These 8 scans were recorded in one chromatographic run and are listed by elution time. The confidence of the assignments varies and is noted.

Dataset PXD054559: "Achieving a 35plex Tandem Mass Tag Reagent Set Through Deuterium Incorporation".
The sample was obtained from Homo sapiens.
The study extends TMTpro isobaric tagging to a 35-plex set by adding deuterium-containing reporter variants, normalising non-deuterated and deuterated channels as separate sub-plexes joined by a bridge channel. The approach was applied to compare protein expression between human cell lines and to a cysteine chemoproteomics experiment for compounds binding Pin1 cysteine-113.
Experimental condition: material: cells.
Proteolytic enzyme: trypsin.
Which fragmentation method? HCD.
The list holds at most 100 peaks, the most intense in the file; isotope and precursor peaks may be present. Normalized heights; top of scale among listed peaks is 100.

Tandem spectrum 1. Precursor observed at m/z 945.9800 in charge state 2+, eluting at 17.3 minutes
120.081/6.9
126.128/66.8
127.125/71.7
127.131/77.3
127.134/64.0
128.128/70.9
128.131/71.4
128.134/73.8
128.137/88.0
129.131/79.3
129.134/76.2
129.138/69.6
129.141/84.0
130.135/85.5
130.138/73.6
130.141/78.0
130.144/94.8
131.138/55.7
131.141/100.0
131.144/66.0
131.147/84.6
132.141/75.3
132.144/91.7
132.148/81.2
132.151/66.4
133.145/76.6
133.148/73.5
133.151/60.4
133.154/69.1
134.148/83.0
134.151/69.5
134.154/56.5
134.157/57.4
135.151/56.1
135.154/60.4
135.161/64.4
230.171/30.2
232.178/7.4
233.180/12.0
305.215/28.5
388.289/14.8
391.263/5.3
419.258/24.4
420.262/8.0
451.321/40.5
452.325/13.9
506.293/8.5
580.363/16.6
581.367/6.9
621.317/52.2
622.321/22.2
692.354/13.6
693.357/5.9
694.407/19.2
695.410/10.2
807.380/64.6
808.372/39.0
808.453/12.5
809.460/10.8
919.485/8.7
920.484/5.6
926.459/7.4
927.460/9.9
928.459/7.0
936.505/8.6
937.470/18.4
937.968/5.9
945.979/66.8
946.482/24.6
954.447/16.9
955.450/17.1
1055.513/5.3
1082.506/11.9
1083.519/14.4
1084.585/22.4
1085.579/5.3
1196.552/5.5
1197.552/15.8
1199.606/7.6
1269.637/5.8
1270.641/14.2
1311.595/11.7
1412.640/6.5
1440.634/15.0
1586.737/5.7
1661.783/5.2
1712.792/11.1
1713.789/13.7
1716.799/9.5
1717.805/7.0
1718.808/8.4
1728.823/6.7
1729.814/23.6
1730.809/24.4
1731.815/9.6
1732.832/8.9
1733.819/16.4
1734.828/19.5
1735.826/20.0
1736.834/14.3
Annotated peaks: 451.321 (y1 +K[TMTpro]), 580.363 (y2 +E), 694.407 (y3 +N), 808.453 (y4 +N), 936.505 (y5 +Q), 1269.637 (y8 +ADF), 419.258 (b1 +[TMTpro]-N), 506.293 (b2 +S), 621.317 (b3 +D), 692.354 (b4 +A), 807.380 (b5 +D), 954.447 (b6 +F), 1082.506 (b7 +Q), 1196.552 (b8 +N), 919.485 (y5-NH3), 391.263 (a1), 926.459 (a6), 120.081 (F immonium), 305.215 (tag ion), 126.128 (tag reporter), 127.125 (tag reporter), 127.131 (tag reporter), 127.134 (tag reporter), 128.128 (tag reporter), 128.131 (tag reporter), 128.134 (tag reporter), 128.137 (tag reporter), 129.131 (tag reporter), 129.134 (tag reporter), 129.138 (tag reporter), 129.141 (tag reporter), 130.135 (tag reporter), 130.138 (tag reporter), 130.141 (tag reporter), 130.144 (tag reporter), 131.138 (tag reporter), 131.141 (tag reporter), 131.144 (tag reporter), 131.147 (tag reporter), 132.141 (tag reporter), 132.144 (tag reporter), 132.148 (tag reporter), 132.151 (tag reporter), 133.145 (tag reporter), 133.148 (tag reporter), 133.151 (tag reporter), 133.154 (tag reporter), 134.148 (tag reporter), 134.151 (tag reporter), 134.154 (tag reporter), 134.157 (tag reporter), 135.151 (tag reporter), 135.154 (tag reporter), 135.161 (tag reporter), 420.262 (b1 isotope), 452.325 (y1 isotope), 581.367 (y2 isotope), 622.321 (b3 isotope), 693.357 (b4 isotope), 695.410 (y3 isotope), 809.460 (y4 isotope), 920.484 (y5-NH3 isotope), 927.460 (a6 isotope), 928.459 (a6 2nd isotope), 955.450 (b6 isotope), 1083.519 (b7 isotope), 1197.552 (b8 isotope), 1270.641 (y8 isotope)
Sequence: [TMTpro]-NSDADFQNNEK[TMTpro] picked at isotope +1
Posterior probability: 99%
Competing matches: nothing close
Calculated monoisotopic mass: 1888.9412 Da | From protein: E3 SUMO-protein ligase NSE2 (NSMCE2, Q96MF7)

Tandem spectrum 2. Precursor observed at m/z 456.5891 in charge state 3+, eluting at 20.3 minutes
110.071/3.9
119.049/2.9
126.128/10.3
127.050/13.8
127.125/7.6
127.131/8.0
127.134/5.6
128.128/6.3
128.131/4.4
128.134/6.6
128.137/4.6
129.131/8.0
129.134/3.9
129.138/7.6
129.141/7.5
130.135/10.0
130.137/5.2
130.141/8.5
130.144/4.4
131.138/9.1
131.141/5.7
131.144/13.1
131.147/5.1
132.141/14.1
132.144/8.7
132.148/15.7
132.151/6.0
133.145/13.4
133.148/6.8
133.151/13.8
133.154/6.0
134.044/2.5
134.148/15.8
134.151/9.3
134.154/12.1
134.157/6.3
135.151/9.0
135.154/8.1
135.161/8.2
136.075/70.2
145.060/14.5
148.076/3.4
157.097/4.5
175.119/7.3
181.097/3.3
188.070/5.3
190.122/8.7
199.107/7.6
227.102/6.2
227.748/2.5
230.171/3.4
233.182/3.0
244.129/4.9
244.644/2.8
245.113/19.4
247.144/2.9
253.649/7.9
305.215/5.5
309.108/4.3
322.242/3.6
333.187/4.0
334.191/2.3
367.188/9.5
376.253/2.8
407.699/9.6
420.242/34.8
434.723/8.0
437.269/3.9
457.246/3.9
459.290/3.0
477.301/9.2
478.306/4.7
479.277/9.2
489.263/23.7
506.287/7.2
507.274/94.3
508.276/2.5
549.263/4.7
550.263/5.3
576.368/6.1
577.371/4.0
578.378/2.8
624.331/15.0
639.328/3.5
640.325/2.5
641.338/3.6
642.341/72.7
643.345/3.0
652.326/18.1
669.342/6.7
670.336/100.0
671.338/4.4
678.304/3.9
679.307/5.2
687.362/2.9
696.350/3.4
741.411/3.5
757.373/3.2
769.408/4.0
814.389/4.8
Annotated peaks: 175.119 (y1 +R), 333.187 (y3 +GT), 549.263 (y5 +SE), 678.304 (y6 +E), 376.253 (b1 +[TMTpro]-A), 477.301 (b2 +T), 576.368 (b3 +V), 459.290 (b2-H2O), 305.215 (tag ion), 126.128 (tag reporter), 127.125 (tag reporter), 127.131 (tag reporter), 127.134 (tag reporter), 128.128 (tag reporter), 128.131 (tag reporter), 128.134 (tag reporter), 128.137 (tag reporter), 129.131 (tag reporter), 129.134 (tag reporter), 129.138 (tag reporter), 129.141 (tag reporter), 130.135 (tag reporter), 130.137 (tag reporter), 130.141 (tag reporter), 130.144 (tag reporter), 131.138 (tag reporter), 131.141 (tag reporter), 131.144 (tag reporter), 131.147 (tag reporter), 132.141 (tag reporter), 132.144 (tag reporter), 132.148 (tag reporter), 132.151 (tag reporter), 133.145 (tag reporter), 133.148 (tag reporter), 133.151 (tag reporter), 133.154 (tag reporter), 134.148 (tag reporter), 134.151 (tag reporter), 134.154 (tag reporter), 134.157 (tag reporter), 135.151 (tag reporter), 135.154 (tag reporter), 135.161 (tag reporter), 478.306 (b2 isotope), 550.263 (y5 isotope), 577.371 (b3 isotope), 578.378 (b3 2nd isotope), 679.307 (y6 isotope)
Sequence: [TMTpro]-ATVLESEGTR picked at isotope +1
Posterior probability: 80%
Competing matches: something else, probability 20%

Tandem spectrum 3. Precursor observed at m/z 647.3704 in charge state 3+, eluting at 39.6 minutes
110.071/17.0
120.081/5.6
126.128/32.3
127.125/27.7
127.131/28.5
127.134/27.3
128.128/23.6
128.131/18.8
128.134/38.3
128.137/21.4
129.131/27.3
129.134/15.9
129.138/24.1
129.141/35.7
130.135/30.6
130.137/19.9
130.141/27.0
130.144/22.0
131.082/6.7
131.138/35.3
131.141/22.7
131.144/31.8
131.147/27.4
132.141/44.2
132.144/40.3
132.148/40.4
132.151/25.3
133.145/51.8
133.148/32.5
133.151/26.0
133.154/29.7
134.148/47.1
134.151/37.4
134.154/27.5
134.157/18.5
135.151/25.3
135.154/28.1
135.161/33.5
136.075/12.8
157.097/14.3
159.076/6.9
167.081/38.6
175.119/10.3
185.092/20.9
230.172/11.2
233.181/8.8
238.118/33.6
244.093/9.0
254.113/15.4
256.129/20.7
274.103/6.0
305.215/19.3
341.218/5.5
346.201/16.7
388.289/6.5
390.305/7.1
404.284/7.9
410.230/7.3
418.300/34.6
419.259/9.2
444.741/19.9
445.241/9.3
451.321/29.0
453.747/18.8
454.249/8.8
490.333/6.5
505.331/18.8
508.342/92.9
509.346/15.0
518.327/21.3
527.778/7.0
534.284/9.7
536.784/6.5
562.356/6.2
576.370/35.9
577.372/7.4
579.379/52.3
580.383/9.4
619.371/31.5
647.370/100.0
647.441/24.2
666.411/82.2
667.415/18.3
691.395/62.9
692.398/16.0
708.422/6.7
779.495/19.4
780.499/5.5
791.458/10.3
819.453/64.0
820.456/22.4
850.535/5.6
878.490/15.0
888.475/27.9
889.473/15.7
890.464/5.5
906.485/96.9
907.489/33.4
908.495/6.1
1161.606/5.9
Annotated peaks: 451.321 (y1 +K[TMTpro]), 508.342 (y2 +G), 418.300 (b1 +[TMTpro]-I), 791.458 (b4 +LEM), 906.485 (b5 +D), 490.333 (y2-H2O), 619.371 (y3-NH3), 888.475 (b5-H2O), 390.305 (a1), 305.215 (tag ion), 126.128 (tag reporter), 127.125 (tag reporter), 127.131 (tag reporter), 127.134 (tag reporter), 128.128 (tag reporter), 128.131 (tag reporter), 128.134 (tag reporter), 128.137 (tag reporter), 129.131 (tag reporter), 129.134 (tag reporter), 129.138 (tag reporter), 129.141 (tag reporter), 130.135 (tag reporter), 130.137 (tag reporter), 130.141 (tag reporter), 130.144 (tag reporter), 131.138 (tag reporter), 131.141 (tag reporter), 131.144 (tag reporter), 131.147 (tag reporter), 132.141 (tag reporter), 132.144 (tag reporter), 132.148 (tag reporter), 132.151 (tag reporter), 133.145 (tag reporter), 133.148 (tag reporter), 133.151 (tag reporter), 133.154 (tag reporter), 134.148 (tag reporter), 134.151 (tag reporter), 134.154 (tag reporter), 134.157 (tag reporter), 135.151 (tag reporter), 135.154 (tag reporter), 135.161 (tag reporter), 509.346 (y2 isotope), 889.473 (b5-H2O isotope), 907.489 (b5 isotope), 908.495 (b5 2nd isotope)
Sequence: [TMTpro]-ILEMDPSNVQGK[TMTpro] picked at isotope +1
Posterior probability: 95%
Competing matches: nothing close
Calculated monoisotopic mass: 1938.0741 Da | From protein: Protein O-mannosyl-transferase TMTC3 (TMTC3, Q6ZXV5)

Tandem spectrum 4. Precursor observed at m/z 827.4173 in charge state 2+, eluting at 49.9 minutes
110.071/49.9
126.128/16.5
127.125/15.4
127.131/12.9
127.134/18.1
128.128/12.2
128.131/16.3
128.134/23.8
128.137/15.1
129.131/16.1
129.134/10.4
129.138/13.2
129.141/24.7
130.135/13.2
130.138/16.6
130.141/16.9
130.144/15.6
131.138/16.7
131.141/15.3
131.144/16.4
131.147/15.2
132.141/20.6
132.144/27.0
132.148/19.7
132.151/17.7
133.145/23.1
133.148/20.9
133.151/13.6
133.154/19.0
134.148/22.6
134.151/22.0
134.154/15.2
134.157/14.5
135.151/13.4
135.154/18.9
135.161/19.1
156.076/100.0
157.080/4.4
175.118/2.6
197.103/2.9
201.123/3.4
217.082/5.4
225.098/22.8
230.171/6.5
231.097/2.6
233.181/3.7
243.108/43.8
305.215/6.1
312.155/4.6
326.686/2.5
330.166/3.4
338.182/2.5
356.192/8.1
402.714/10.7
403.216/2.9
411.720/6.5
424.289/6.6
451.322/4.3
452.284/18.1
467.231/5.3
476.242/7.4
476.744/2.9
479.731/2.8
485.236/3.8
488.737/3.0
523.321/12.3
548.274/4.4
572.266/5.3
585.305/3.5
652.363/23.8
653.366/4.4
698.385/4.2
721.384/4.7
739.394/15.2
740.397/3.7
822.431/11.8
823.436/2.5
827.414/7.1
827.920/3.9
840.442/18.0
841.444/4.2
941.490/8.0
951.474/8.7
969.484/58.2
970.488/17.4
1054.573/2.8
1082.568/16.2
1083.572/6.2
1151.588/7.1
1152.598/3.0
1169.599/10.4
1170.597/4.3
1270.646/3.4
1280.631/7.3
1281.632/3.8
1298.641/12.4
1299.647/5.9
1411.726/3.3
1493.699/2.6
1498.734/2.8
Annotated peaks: 156.076 (y1 +H), 243.108 (y2 +S), 356.192 (y3 +L), 485.236 (y4 +E), 572.266 (y5 +S), 452.284 (b1 +[TMTpro]-F), 523.321 (b2 +A), 652.363 (b3 +E), 739.394 (b4 +S), 840.442 (b5 +T), 969.484 (b6 +E), 1082.568 (b7 +I), 1169.599 (b8 +S), 1298.641 (b9 +E), 1411.726 (b10 +L), 225.098 (y2-H2O), 338.182 (y3-H2O), 721.384 (b4-H2O), 822.431 (b5-H2O), 951.474 (b6-H2O), 1151.588 (b8-H2O), 1280.631 (b9-H2O), 424.289 (a1), 941.490 (a6), 1054.573 (a7), 1270.646 (a9), 827.414 (parent 2+), 201.123 (internal IS), 217.082 (internal ES), 231.097 (internal TE), 312.155 (internal EIS-H2O), 330.166 (internal EIS), 110.071 (H immonium), 305.215 (tag ion), 126.128 (tag reporter), 127.125 (tag reporter), 127.131 (tag reporter), 127.134 (tag reporter), 128.128 (tag reporter), 128.131 (tag reporter), 128.134 (tag reporter), 128.137 (tag reporter), 129.131 (tag reporter), 129.134 (tag reporter), 129.138 (tag reporter), 129.141 (tag reporter), 130.135 (tag reporter), 130.138 (tag reporter), 130.141 (tag reporter), 130.144 (tag reporter), 131.138 (tag reporter), 131.141 (tag reporter), 131.144 (tag reporter), 131.147 (tag reporter), 132.141 (tag reporter), 132.144 (tag reporter), 132.148 (tag reporter), 132.151 (tag reporter), 133.145 (tag reporter), 133.148 (tag reporter), 133.151 (tag reporter), 133.154 (tag reporter), 134.148 (tag reporter), 134.151 (tag reporter), 134.154 (tag reporter), 134.157 (tag reporter), 135.151 (tag reporter), 135.154 (tag reporter), 135.161 (tag reporter), 157.080 (y1 isotope), 653.366 (b3 isotope), 740.397 (b4 isotope), 823.436 (b5-H2O isotope), 827.920 (parent 2+ isotope), 841.444 (b5 isotope), 970.488 (b6 isotope), 1083.572 (b7 isotope), 1152.598 (b8-H2O isotope), 1170.597 (b8 isotope), 1281.632 (b9-H2O isotope), 1299.647 (b9 isotope)
Sequence: [TMTpro]-FAESTEISELSH
Posterior probability: 99%
Competing matches: nothing close
Calculated monoisotopic mass: 1652.8218 Da | From protein: Thioredoxin domain-containing protein 12 (TXNDC12, O95881)

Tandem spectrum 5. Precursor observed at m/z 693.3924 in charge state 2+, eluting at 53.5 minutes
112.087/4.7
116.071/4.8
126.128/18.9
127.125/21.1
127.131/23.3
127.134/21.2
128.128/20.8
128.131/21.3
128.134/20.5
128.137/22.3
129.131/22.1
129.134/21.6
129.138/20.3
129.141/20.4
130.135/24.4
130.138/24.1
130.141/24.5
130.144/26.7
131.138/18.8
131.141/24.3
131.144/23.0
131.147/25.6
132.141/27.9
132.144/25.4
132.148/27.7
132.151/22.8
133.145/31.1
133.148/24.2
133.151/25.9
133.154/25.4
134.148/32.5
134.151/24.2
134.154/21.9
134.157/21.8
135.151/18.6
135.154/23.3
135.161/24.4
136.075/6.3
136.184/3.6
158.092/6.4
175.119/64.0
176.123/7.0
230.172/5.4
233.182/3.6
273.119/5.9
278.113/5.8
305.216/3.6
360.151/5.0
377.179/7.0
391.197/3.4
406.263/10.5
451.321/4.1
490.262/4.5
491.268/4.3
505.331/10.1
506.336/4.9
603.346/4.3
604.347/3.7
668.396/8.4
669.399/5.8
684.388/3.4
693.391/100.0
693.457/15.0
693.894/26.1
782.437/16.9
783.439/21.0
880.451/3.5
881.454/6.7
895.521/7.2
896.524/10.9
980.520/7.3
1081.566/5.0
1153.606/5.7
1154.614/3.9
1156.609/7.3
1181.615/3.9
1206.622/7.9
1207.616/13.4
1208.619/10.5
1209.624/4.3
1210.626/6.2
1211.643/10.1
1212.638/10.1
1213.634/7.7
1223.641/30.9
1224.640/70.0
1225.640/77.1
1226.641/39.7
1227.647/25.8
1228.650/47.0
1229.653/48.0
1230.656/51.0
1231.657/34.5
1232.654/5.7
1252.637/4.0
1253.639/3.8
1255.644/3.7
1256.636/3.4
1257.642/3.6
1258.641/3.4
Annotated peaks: 175.119 (y1 +R), 377.179 (y3 +SD), 490.262 (y4 +L), 603.346 (y5 +L), 880.451 (y7 +YN), 406.263 (b1 +[TMTpro]-T), 505.331 (b2 +V), 668.396 (b3 +Y), 782.437 (b4 +N), 895.521 (b5 +L), 158.092 (y1-NH3), 273.119 (y2-NH3), 360.151 (y3-NH3), 391.197 (internal YNL), 112.087 (R-NH3 immonium), 136.075 (Y immonium), 305.216 (tag ion), 126.128 (tag reporter), 127.125 (tag reporter), 127.131 (tag reporter), 127.134 (tag reporter), 128.128 (tag reporter), 128.131 (tag reporter), 128.134 (tag reporter), 128.137 (tag reporter), 129.131 (tag reporter), 129.134 (tag reporter), 129.138 (tag reporter), 129.141 (tag reporter), 130.135 (tag reporter), 130.138 (tag reporter), 130.141 (tag reporter), 130.144 (tag reporter), 131.138 (tag reporter), 131.141 (tag reporter), 131.144 (tag reporter), 131.147 (tag reporter), 132.141 (tag reporter), 132.144 (tag reporter), 132.148 (tag reporter), 132.151 (tag reporter), 133.145 (tag reporter), 133.148 (tag reporter), 133.151 (tag reporter), 133.154 (tag reporter), 134.148 (tag reporter), 134.151 (tag reporter), 134.154 (tag reporter), 134.157 (tag reporter), 135.151 (tag reporter), 135.154 (tag reporter), 135.161 (tag reporter), 176.123 (y1 isotope), 506.336 (b2 isotope), 604.347 (y5 isotope), 669.399 (b3 isotope), 783.439 (b4 isotope), 881.454 (y7 isotope), 896.524 (b5 isotope)
Sequence: [TMTpro]-TVYNLLSDR picked at isotope +1
Posterior probability: 99%
Competing matches: nothing close
Calculated monoisotopic mass: 1383.7683 Da | From protein: E3 ubiquitin-protein ligase RAD18 (RAD18, Q9NS91)

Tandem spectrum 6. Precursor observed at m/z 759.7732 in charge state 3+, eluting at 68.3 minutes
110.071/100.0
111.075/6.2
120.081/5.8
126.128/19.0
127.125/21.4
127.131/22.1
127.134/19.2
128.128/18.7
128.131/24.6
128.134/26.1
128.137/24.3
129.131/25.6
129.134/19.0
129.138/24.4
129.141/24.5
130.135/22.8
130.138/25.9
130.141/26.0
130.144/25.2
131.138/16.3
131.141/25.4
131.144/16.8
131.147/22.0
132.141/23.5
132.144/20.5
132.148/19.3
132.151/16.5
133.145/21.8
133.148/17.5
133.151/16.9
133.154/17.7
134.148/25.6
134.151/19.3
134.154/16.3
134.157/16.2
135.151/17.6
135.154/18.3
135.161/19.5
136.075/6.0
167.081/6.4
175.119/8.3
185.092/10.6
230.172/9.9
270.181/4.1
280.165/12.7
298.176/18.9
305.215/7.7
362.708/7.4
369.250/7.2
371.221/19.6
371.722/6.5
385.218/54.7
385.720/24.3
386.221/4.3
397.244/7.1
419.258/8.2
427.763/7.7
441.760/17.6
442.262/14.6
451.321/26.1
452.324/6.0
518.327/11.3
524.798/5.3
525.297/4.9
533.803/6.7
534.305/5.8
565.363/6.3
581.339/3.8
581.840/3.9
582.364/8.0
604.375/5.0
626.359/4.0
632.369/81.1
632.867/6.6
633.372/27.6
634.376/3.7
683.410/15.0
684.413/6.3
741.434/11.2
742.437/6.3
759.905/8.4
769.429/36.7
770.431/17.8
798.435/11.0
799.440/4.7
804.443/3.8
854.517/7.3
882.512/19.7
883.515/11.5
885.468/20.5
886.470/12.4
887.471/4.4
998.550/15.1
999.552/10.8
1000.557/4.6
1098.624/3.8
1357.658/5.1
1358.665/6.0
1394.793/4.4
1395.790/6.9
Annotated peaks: 451.321 (y1 +K[TMTpro]), 582.364 (y2 +M), 683.410 (y3 +T), 798.435 (y4 +D), 885.468 (y5 +S), 998.550 (y6 +L), 1394.793 (y10), 419.258 (b1 +[TMTpro]-N), 518.327 (b2 +V), 632.369 (b3 +N), 769.429 (b4 +H), 385.218 (b4 2+), 882.512 (b5 +L), 441.760 (b5 2+), 533.803 (b7 2+ +PS), 524.798 (b7-H2O 2+), 581.339 (b8-H2O 2+), 604.375 (a3), 741.434 (a4), 854.517 (a5), 167.081 (internal PS-H2O), 185.092 (internal PS), 280.165 (internal LPS-H2O), 298.176 (internal LPS), 397.244 (internal PSLV), 110.071 (H immonium), 305.215 (tag ion), 126.128 (tag reporter), 127.125 (tag reporter), 127.131 (tag reporter), 127.134 (tag reporter), 128.128 (tag reporter), 128.131 (tag reporter), 128.134 (tag reporter), 128.137 (tag reporter), 129.131 (tag reporter), 129.134 (tag reporter), 129.138 (tag reporter), 129.141 (tag reporter), 130.135 (tag reporter), 130.138 (tag reporter), 130.141 (tag reporter), 130.144 (tag reporter), 131.138 (tag reporter), 131.141 (tag reporter), 131.144 (tag reporter), 131.147 (tag reporter), 132.141 (tag reporter), 132.144 (tag reporter), 132.148 (tag reporter), 132.151 (tag reporter), 133.145 (tag reporter), 133.148 (tag reporter), 133.151 (tag reporter), 133.154 (tag reporter), 134.148 (tag reporter), 134.151 (tag reporter), 134.154 (tag reporter), 134.157 (tag reporter), 135.151 (tag reporter), 135.154 (tag reporter), 135.161 (tag reporter), 111.075 (H immonium isotope), 385.720 (b4 2+ isotope), 386.221 (b4 2+ 2nd isotope), 442.262 (b5 2+ isotope), 452.324 (y1 isotope), 525.297 (b7-H2O 2+ isotope), 534.305 (b7 2+ isotope), 581.840 (b8-H2O 2+ isotope), 633.372 (b3 isotope), 634.376 (b3 2nd isotope), 684.413 (y3 isotope), 742.437 (a4 isotope), 770.431 (b4 isotope), 799.440 (y4 isotope), 883.515 (b5 isotope), 886.470 (y5 isotope), 887.471 (y5 2nd isotope), 999.552 (y6 isotope), 1000.557 (y6 2nd isotope), 1395.790 (y10 isotope)
Sequence: [TMTpro]-NVNHLPSLVLSDTMK[TMTpro] picked at isotope +1
Posterior probability: 99%
Competing matches: nothing close
Calculated monoisotopic mass: 2275.2855 Da | From protein: Coiled-coil domain-containing protein 117 (CCDC117, Q8IWD4)

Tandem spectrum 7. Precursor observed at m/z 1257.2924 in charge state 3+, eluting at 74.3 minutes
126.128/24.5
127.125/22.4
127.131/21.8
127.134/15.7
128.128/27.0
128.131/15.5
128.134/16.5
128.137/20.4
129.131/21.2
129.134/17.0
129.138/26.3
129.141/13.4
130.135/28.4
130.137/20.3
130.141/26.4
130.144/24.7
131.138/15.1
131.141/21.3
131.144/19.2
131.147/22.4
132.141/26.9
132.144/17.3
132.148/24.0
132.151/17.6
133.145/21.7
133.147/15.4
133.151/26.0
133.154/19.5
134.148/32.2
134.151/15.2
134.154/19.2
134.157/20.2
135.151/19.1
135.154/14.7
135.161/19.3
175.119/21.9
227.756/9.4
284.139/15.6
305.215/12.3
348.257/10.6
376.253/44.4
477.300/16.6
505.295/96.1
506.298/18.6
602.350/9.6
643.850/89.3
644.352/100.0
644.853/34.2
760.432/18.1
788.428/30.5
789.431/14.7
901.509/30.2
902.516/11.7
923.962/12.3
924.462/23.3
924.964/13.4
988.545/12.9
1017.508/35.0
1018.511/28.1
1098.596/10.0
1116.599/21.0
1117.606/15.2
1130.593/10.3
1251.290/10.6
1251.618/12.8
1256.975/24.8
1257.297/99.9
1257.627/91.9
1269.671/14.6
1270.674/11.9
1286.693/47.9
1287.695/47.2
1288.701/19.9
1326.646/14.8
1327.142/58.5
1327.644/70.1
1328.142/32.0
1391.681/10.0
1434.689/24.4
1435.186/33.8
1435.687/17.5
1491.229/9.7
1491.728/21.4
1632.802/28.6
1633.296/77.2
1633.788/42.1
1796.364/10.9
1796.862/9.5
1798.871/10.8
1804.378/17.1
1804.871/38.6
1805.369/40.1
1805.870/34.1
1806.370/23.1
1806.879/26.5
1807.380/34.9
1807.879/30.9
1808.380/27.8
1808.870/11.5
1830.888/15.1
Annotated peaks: 175.119 (y1 +R), 1017.508 (y10), 1286.693 (y12 +IR), 643.850 (y12 2+), 923.962 (y18 2+), 1326.646 (y27 2+), 376.253 (b1 +[TMTpro]-A), 505.295 (b2 +E), 602.350 (b3 +P), 788.428 (b4 +W), 901.509 (b5 +L), 988.545 (b6 +S), 1116.599 (b7 +Q), 1269.671 (y12-NH3), 1098.596 (b7-H2O), 348.257 (a1), 477.300 (a2), 760.432 (a4), 284.139 (internal PW), 305.215 (tag ion), 126.128 (tag reporter), 127.125 (tag reporter), 127.131 (tag reporter), 127.134 (tag reporter), 128.128 (tag reporter), 128.131 (tag reporter), 128.134 (tag reporter), 128.137 (tag reporter), 129.131 (tag reporter), 129.134 (tag reporter), 129.138 (tag reporter), 129.141 (tag reporter), 130.135 (tag reporter), 130.137 (tag reporter), 130.141 (tag reporter), 130.144 (tag reporter), 131.138 (tag reporter), 131.141 (tag reporter), 131.144 (tag reporter), 131.147 (tag reporter), 132.141 (tag reporter), 132.144 (tag reporter), 132.148 (tag reporter), 132.151 (tag reporter), 133.145 (tag reporter), 133.147 (tag reporter), 133.151 (tag reporter), 133.154 (tag reporter), 134.148 (tag reporter), 134.151 (tag reporter), 134.154 (tag reporter), 134.157 (tag reporter), 135.151 (tag reporter), 135.154 (tag reporter), 135.161 (tag reporter), 506.298 (b2 isotope), 644.352 (y12 2+ isotope), 644.853 (y12 2+ 2nd isotope), 789.431 (b4 isotope), 902.516 (b5 isotope), 924.462 (y18 2+ isotope), 924.964 (y18 2+ 2nd isotope), 1018.511 (y10 isotope), 1117.606 (b7 isotope), 1270.674 (y12-NH3 isotope), 1287.695 (y12 isotope), 1288.701 (y12 2nd isotope), 1327.142 (y27 2+ isotope), 1327.644 (y27 2+ 2nd isotope), 1328.142 (y27 2+ 3rd isotope)
Sequence: [TMTpro]-AEPWLSQPASGSAYATPGAYGDIRPSAASWVGSR picked at isotope +2
Posterior probability: 90%
Competing matches: nothing close
Calculated monoisotopic mass: 3766.8664 Da | From protein: LEM domain-containing protein 2 (LEMD2, Q8NC56)

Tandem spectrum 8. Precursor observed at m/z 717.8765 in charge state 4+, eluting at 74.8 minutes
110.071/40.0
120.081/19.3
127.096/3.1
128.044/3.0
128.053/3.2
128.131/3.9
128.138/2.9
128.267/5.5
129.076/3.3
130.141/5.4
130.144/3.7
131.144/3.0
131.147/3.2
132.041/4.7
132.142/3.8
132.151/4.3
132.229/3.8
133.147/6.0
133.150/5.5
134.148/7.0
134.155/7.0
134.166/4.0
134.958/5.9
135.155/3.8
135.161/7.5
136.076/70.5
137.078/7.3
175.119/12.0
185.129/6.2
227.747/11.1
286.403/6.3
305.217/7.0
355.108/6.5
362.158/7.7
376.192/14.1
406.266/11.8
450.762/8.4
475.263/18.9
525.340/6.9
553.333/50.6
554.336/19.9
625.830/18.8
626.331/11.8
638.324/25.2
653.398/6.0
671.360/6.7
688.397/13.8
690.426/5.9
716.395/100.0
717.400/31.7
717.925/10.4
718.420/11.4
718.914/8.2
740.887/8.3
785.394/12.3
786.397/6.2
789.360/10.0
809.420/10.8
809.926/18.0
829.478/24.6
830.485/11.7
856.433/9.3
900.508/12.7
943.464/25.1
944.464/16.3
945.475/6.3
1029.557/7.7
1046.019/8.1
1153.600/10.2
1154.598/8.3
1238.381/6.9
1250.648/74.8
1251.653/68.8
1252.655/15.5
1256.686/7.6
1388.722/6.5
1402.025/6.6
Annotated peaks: 175.119 (y1 +R), 376.192 (y3 +SN), 475.263 (y4 +V), 638.324 (y5 +Y), 785.394 (y6 +F), 856.433 (y7 +A), 943.464 (y8 +S), 1153.600 (y10 +PI), 1250.648 (y11 +P), 625.830 (y11 2+), 406.266 (b1 +[TMTpro]-T), 553.333 (b2 +F), 829.478 (b4 +YI), 900.508 (b5 +A), 1029.557 (b6 +E), 1256.686 (b8 +QV), 740.887 (b10 2+ +SH), 809.420 (b11 2+ +H), 671.360 (b15 3+), 525.340 (a2), 688.397 (a3), 185.129 (internal IA), 362.158 (internal SHH), 110.071 (H immonium), 120.081 (F immonium), 136.076 (Y immonium), 305.217 (tag ion), 128.131 (tag reporter), 128.138 (tag reporter), 130.141 (tag reporter), 130.144 (tag reporter), 131.144 (tag reporter), 131.147 (tag reporter), 132.142 (tag reporter), 132.151 (tag reporter), 133.147 (tag reporter), 133.150 (tag reporter), 134.148 (tag reporter), 134.155 (tag reporter), 135.155 (tag reporter), 135.161 (tag reporter), 137.078 (Y immonium isotope), 554.336 (b2 isotope), 626.331 (y11 2+ isotope), 786.397 (y6 isotope), 809.926 (b11 2+ isotope), 830.485 (b4 isotope), 944.464 (y8 isotope), 945.475 (y8 2nd isotope), 1154.598 (y10 isotope), 1251.653 (y11 isotope), 1252.655 (y11 2nd isotope)
Sequence: [TMTpro]-TFYIAEQVSHHPPISAFYVSNR picked at isotope +1
Posterior probability: 99%
Competing matches: nothing close
Calculated monoisotopic mass: 2866.4727 Da | From protein: Oxysterol-binding protein-related protein 8 (OSBPL8, Q9BZF1)